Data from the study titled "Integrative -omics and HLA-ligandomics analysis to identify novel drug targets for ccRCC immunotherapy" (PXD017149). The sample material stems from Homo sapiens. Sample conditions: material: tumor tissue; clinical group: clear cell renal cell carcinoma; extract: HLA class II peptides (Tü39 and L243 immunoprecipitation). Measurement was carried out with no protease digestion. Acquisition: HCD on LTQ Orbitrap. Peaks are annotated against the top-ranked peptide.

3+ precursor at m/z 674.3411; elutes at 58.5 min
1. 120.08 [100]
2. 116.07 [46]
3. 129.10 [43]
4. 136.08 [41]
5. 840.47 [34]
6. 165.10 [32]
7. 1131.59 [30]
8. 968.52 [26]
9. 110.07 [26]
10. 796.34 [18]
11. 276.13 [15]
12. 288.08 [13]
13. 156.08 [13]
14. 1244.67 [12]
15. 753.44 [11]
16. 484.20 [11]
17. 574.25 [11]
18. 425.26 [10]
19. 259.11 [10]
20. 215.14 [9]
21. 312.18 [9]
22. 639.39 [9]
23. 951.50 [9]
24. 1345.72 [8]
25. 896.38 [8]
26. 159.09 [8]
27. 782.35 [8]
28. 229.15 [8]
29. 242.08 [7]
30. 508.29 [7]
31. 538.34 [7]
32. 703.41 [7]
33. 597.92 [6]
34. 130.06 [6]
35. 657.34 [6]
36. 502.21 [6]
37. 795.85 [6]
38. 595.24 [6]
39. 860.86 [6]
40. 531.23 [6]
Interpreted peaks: imm. H = 110.07; imm. F = 120.08; imm. Y = 136.08; y1 = 156.08; int(LT) = 215.14; b2-NH3 = 259.11; b2 = 276.13; int(DGD) = 288.08; y2 = 312.18; y3 = 425.26; y4 = 538.34; y5 = 639.39; y6 = 753.44; y7 = 840.47; y8-NH3 = 951.50; y8 = 968.52; y9 = 1131.59; y10 = 1244.67; y11 = 1345.72
Best match: FQDGDLTLYQSNTILRH (99%)
Backbone bonds with an ion: 12 of 16
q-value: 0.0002
Protein: Glutathione S-transferase P (GSTP1, P09211)
Protein positions: 56-72
Observed mass: 2020.001 Da